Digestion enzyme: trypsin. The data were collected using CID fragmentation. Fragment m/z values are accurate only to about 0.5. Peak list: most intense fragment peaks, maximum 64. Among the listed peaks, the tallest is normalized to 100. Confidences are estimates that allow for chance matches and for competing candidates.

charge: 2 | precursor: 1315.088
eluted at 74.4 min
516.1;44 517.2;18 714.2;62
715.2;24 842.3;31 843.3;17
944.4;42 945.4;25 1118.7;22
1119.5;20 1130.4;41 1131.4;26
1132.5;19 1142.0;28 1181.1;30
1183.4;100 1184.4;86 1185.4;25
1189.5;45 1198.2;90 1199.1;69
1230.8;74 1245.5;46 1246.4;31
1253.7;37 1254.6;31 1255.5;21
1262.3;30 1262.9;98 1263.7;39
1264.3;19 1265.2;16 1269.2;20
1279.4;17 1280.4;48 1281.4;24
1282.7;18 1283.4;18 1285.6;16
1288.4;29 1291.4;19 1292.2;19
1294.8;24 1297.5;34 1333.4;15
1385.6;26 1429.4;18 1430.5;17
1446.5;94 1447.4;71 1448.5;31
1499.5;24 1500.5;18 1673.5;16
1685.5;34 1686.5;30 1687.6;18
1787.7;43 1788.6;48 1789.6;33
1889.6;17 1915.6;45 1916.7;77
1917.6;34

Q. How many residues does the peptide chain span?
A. 23 residues in total.

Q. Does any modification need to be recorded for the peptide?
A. No modifications to list.

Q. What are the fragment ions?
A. 516.1 (y(5)), 714.2 (y(7)), 842.3 (y(8)), 1183.4 (y(11)), 1297.5 (y(12)), 1499.5 (y(14)), 1685.5 (y(15)), 1889.6 (y(17)), 944.4 (b(8)), 1130.4 (b(9)), 1245.5 (b(10)), 1446.5 (b(12)), 1787.7 (b(15)), 1915.6 (b(16)), 1429.4 (b(12)-NH3), 517.2 (y(5) iso1), 715.2 (y(7) iso1), 843.3 (y(8) iso1), 945.4 (b(8) iso1), 1131.4 (b(9) iso1), 1184.4 (y(11) iso1), 1246.4 (b(10) iso1), 1430.5 (b(12)-NH3 iso1), 1447.4 (b(12) iso1), 1500.5 (y(14) iso1), 1686.5 (y(15) iso1), 1788.6 (b(15) iso1)

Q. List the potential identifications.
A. FTDKFTGFWDSNPEDQPTPAIES (confident)

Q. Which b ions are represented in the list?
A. b8, b9, b10, b12, b15 and b16.

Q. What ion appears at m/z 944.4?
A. The identity of the m/z 944.4 peak is b(8): the first 8 residues (FTDKFTGF), charge 1+.